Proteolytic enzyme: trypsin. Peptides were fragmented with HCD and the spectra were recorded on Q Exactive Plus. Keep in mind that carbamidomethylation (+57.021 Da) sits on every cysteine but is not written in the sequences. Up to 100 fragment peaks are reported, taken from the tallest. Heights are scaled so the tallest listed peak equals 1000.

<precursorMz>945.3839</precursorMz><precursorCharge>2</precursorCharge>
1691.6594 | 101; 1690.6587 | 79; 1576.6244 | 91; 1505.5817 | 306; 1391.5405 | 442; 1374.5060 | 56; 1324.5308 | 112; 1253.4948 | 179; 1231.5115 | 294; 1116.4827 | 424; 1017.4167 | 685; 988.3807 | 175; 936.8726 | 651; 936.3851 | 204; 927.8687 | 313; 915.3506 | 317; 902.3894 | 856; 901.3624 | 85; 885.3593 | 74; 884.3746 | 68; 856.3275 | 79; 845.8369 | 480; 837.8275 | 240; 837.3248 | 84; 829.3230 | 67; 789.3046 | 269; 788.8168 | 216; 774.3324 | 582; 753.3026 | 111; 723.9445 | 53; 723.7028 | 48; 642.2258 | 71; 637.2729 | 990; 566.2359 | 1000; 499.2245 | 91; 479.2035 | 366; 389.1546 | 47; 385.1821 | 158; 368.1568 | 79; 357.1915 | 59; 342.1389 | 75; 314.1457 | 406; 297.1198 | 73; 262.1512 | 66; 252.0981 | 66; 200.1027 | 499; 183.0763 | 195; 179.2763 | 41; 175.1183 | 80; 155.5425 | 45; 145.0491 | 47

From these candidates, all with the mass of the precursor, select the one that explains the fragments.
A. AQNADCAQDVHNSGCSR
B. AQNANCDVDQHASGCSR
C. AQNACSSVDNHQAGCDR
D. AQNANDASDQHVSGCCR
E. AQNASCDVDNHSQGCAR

Candidate B.

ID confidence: 99%
Marked peaks:
y1 175.12
y2 262.15
y4 479.20
y5 566.24
y6 637.27
y7 774.33
y8 902.39
y9 1017.42
y10 1116.48
y11 1231.51
y12 1391.54
y13 1505.58
y13^2 753.30
y14 1576.62
y14^2 788.82
y15 1690.66
y15^2 845.84
b2 200.10
b3 314.15
b4 385.18
b5 499.22
b9 988.38
b11 1253.49
b12 1324.53
y8-H2O 884.37
y8-NH3 885.36
y12-NH3 1374.51
y15-NH3^2 837.32
b2-NH3 183.08
b3-NH3 297.12
b4-NH3 368.16
b6-NH3 642.23
b8-NH3 856.33
precursor-H2O^2 936.39
precursor-NH3^2 936.87
y15 isotope 1691.66